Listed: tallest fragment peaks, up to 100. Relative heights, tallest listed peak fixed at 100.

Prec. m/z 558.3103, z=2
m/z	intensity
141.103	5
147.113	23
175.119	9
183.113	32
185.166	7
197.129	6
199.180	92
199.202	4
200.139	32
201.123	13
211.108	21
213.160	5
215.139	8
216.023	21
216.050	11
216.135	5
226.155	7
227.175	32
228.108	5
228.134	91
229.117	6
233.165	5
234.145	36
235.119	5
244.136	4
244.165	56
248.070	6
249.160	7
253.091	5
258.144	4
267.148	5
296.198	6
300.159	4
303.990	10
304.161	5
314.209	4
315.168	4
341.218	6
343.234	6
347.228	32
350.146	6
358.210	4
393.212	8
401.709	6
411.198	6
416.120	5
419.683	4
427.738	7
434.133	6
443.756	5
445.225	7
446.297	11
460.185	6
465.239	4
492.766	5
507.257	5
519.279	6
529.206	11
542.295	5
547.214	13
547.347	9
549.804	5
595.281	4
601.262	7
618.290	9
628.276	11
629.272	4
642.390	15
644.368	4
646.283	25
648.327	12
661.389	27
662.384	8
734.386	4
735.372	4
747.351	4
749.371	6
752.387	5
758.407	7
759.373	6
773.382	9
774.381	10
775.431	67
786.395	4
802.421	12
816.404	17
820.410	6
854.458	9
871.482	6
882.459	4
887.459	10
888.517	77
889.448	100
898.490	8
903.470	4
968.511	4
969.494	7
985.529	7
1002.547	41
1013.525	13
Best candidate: ILSC[Carbamidomethyl]GELVPK
Match probability: 99%
PTMs: carbamidomethylation on C4
Calculated monoisotopic mass: 1114.6056 Da
Precursor mass error: +0.4 ppm
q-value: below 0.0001
Organism: Bos taurus
Peak assignments:
y1+	147.11
y2+	244.17
y3+	343.23
y6+	642.39
y7+	802.42
y7++	401.71
y8+	889.45
y8++	445.23
y9+	1002.55
b2+	227.18
b3+	314.21
b7+	773.38
b9+	969.49
y2-H2O+	226.16
y9-H2O++	492.77
b3-H2O+	296.20
b8-H2O+	854.46
a2+	199.18
precursor-NH3++	549.80
int(SC[Carbamidomethyl]GE)	434.13
int(C[Carbamidomethyl]GEL)	460.19

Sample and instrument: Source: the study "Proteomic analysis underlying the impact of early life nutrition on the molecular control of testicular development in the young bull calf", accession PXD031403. The origin of the sample is Bos taurus. Sample details: material: testes parenchyma. Digestion: trypsin. Which instrument and fragmentation? Q Exactive and HCD.